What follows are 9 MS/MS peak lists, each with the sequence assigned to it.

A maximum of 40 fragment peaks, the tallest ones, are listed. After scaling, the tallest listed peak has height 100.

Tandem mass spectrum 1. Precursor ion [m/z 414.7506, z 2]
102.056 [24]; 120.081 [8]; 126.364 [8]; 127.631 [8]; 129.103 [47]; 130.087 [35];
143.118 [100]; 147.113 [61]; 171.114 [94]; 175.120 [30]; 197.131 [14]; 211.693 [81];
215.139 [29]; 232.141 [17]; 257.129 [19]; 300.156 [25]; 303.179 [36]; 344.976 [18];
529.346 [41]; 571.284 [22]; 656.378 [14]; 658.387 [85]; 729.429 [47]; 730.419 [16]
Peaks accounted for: [(175.120, "y1 +R"), (232.141, "y2 +G"), (303.179, "y3 +A"), (529.346, "y5 +IL"), (658.387, "y6 +E"), (729.429, "y7 +A"), (171.114, "b2 +VA"), (300.156, "b3 +E"), (143.118, "a2"), (102.056, "imm. E")]
Match: VAEILAGR (near certain, 99%)
Bonds covered: 6 of 7 | Protein: Nuclease SbcCD subunit C (sbcC, O06714)

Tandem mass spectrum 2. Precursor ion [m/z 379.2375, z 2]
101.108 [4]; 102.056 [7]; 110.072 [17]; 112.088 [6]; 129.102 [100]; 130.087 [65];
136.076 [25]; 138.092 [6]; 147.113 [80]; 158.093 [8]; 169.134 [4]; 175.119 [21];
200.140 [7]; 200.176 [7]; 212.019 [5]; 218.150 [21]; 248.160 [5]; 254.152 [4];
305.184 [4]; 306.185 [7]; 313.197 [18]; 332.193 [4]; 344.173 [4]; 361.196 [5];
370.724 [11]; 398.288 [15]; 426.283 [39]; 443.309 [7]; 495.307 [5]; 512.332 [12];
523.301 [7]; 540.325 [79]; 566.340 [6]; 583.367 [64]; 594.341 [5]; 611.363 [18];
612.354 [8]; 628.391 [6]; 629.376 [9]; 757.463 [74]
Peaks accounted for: [(147.113, "y1 +K"), (218.150, "y2 +A"), (332.193, "y3 +N"), (313.197, "b3 +RVG"), (426.283, "b4 +L"), (540.325, "b5 +N"), (611.363, "b6 +A"), (306.185, "b6++"), (129.102, "y1-H2O"), (130.087, "y1-NH3"), (200.140, "y2-H2O"), (523.301, "b5-NH3"), (594.341, "b6-NH3"), (398.288, "a4"), (512.332, "a5"), (583.367, "a6"), (370.724, "p-NH3++"), (757.463, "p"), (101.108, "imm. K"), (112.088, "imm. R-NH3")]
Match: RVGLNAK (near certain, 98%)
Bonds covered: 4 of 6 | Protein: HTH-type transcriptional regulator MhqR (mhqR, O31672)

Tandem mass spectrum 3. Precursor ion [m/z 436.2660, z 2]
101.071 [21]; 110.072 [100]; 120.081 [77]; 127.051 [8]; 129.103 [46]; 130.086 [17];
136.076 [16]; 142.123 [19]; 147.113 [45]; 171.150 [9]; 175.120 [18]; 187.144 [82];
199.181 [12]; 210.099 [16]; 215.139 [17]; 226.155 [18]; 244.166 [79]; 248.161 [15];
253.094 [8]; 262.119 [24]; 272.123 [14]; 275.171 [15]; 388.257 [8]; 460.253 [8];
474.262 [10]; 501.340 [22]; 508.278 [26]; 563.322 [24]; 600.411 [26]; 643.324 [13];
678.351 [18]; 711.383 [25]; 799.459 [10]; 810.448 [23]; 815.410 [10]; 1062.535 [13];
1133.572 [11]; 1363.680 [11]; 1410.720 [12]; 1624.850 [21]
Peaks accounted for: [(147.113, "y1 +K"), (275.171, "y3 +AG"), (388.257, "y4 +I"), (501.340, "y5 +L"), (600.411, "y6 +V"), (272.123, "b3 +GDV"), (129.103, "y1-H2O"), (130.086, "y1-NH3")]
Match: GDVVLIAGK (very likely, 95%)
Bonds covered: 5 of 8 | Protein: UDP-N-acetylmuramoyl-L-alanyl-D-glutamate--2,6-diaminopimelate ligase (murE, Q03523)

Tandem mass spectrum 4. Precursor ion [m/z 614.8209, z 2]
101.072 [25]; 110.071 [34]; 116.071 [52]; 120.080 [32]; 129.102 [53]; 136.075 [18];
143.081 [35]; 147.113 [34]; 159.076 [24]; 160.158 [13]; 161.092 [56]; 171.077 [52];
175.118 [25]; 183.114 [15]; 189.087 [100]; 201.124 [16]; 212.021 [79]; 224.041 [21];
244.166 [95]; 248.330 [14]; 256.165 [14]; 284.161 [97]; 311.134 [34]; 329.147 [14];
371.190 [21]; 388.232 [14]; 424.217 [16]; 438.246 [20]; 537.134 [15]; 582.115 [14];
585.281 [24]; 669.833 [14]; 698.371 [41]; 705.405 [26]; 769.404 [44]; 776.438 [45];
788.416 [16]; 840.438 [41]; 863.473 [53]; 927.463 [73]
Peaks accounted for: [(147.113, "y1 +K"), (244.166, "y2 +P"), (438.246, "y4 +GH"), (585.281, "y5 +M[+15.9949]"), (698.371, "y6 +I"), (769.404, "y7 +A"), (840.438, "y8 +A"), (927.463, "y9 +S"), (189.087, "b2 +ST"), (129.102, "y1-H2O"), (705.405, "y7-CH4SO"), (776.438, "y8-CH4SO"), (863.473, "y9-CH4SO"), (171.077, "b2-H2O"), (284.161, "b3-H2O"), (371.190, "b4-H2O"), (161.092, "a2"), (143.081, "internal AA"), (159.076, "internal SA"), (183.114, "internal LS-H2O"), (201.124, "internal LS"), (256.165, "internal AAI"), (110.071, "imm. H")]
Match: STLSAAIM[+15.9949]GHPK (near certain, 99%)
Bonds covered: 9 of 11 | Protein: Vegetative protein 296 (sufC, P80866)

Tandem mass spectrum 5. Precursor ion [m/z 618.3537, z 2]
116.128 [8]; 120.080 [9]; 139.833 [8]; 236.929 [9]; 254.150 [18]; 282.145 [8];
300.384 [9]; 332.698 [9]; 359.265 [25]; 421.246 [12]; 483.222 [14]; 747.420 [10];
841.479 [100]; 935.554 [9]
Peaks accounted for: [(359.265, "y3 +VLK"), (841.479, "y8"), (421.246, "y8++"), (282.145, "b3 +[-17.0265]-QGI"), (254.150, "a3"), (483.222, "internal PDNGV")]
Match: [-17.0265]-QGILPDNGVVLK (very likely, 90%)
Bonds covered: 3 of 11 | Protein: Phosphoglucomutase (pgcA, P18159)

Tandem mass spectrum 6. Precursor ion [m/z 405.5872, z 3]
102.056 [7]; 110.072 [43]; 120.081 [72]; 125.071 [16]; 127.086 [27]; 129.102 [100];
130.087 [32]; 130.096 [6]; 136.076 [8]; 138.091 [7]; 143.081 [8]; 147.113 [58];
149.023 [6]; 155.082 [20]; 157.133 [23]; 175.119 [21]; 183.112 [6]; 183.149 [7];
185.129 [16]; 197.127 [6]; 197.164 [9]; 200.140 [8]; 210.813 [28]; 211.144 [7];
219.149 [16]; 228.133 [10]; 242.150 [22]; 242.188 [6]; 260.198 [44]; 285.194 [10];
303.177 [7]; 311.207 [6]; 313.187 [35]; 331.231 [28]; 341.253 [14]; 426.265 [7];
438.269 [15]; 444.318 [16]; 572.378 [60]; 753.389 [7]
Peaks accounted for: [(147.113, "y1 +K"), (260.198, "y2 +L"), (331.231, "y3 +A"), (444.318, "y4 +L"), (572.378, "y5 +Q"), (129.102, "y1-H2O"), (130.087, "y1-NH3"), (242.188, "y2-H2O"), (313.187, "b6-H2O++"), (102.056, "imm. E")]
Match: KSEGLKQLALK (near certain, 99%)
Bonds covered: 5 of 10 | Protein: Mycosubtilin synthase subunit B (mycB, Q9R9J0)

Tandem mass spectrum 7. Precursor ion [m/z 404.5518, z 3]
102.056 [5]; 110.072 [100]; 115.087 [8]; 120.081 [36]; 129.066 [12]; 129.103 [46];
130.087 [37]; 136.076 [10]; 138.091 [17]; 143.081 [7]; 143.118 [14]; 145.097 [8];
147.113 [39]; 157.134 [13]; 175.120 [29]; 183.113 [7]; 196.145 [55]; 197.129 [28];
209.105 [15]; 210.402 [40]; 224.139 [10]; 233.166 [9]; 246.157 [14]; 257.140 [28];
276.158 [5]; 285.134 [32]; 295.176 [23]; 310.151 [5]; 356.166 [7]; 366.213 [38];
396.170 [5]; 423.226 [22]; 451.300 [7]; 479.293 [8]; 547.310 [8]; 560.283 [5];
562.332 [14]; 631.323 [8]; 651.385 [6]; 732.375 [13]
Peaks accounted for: [(147.113, "y1 +K"), (276.158, "y2 +E"), (423.226, "y3 +F"), (560.283, "y4 +H"), (631.323, "y5 +A"), (732.375, "y6 +T"), (129.103, "y1-H2O"), (130.087, "y1-NH3"), (197.129, "a2"), (310.151, "internal TAH"), (102.056, "imm. E"), (110.072, "imm. H"), (120.081, "imm. F")]
Match: [-17.0265]-QIAALTAHFEK (near certain, 99%)
Bonds covered: 6 of 10 | Protein: Putative NAD(P)H nitroreductase YdgI (ydgI, P96707)

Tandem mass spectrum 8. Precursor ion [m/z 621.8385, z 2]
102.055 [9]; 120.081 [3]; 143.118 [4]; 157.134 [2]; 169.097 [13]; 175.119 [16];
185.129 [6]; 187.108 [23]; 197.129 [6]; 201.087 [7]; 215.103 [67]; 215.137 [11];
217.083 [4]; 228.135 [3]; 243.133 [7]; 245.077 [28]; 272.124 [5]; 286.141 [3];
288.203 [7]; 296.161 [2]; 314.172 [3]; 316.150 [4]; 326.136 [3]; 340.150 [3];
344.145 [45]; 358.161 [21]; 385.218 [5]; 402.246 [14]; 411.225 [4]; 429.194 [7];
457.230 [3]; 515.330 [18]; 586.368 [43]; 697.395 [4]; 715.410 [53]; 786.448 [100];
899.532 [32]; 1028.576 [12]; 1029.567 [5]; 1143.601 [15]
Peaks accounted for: [(175.119, "y1 +R"), (288.203, "y2 +L"), (402.246, "y3 +N"), (515.330, "y4 +L"), (586.368, "y5 +A"), (715.410, "y6 +E"), (786.448, "y7 +A"), (899.532, "y8 +L"), (1028.576, "y9 +E"), (1143.601, "y10 +D"), (215.103, "b2 +VD"), (344.145, "b3 +E"), (457.230, "b4 +L"), (385.218, "y3-NH3"), (697.395, "y6-H2O"), (326.136, "b3-H2O"), (187.108, "a2"), (316.150, "a3"), (157.134, "internal LA-CO"), (185.129, "internal LA"), (201.087, "internal AE"), (215.137, "internal EL-CO"), (217.083, "internal DE-CO"), (228.135, "internal LN"), (243.133, "internal EL"), (245.077, "internal DE"), (272.124, "internal AEA"), (296.161, "internal ELA-H2O"), (314.172, "internal ELA"), (340.150, "internal DEL-H2O"), (358.161, "internal DEL"), (102.055, "imm. E")]
Match: VDELAEALNLR (near certain, 99%)
Bonds covered: 10 of 10 | Protein: DEAD-box ATP-dependent RNA helicase CshA (cshA, P96614)

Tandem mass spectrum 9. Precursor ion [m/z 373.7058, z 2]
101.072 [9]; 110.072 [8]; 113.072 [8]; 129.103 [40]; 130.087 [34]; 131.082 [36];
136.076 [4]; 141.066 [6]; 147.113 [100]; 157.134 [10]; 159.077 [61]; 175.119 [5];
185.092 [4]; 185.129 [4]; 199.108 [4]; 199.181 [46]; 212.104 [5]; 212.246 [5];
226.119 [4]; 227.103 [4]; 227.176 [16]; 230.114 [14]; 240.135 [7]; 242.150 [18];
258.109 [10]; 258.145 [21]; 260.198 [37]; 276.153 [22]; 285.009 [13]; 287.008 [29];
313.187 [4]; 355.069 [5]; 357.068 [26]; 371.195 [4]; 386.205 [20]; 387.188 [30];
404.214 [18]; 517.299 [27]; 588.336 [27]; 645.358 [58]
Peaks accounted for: [(147.113, "y1 +K"), (276.153, "y2 +E"), (404.214, "y3 +Q"), (517.299, "y4 +I"), (588.336, "y5 +A"), (645.358, "y6 +G"), (159.077, "b2 +TG"), (230.114, "b3 +A"), (129.103, "y1-H2O"), (130.087, "y1-NH3"), (258.145, "y2-H2O"), (386.205, "y3-H2O"), (387.188, "y3-NH3"), (141.066, "b2-H2O"), (212.104, "b3-H2O"), (131.082, "a2"), (157.134, "internal AI-CO"), (185.129, "internal AI"), (242.150, "internal IQ"), (258.109, "internal QE"), (313.187, "internal AIQ"), (371.195, "internal IQE"), (101.072, "imm. Q")]
Match: TGAIQEK (near certain, 99%)
Bonds covered: 6 of 6 | Protein: Elongation factor P (efp, P49778)

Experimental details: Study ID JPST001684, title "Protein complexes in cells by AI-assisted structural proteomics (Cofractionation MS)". Organism: Bacillus subtilis subsp. subtilis str. 168. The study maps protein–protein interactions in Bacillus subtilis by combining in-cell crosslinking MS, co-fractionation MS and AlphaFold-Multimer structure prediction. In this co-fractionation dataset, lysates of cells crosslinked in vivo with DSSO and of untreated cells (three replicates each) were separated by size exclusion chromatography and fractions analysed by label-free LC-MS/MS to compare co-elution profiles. Digestion: trypsin. MS used: Q Exactive.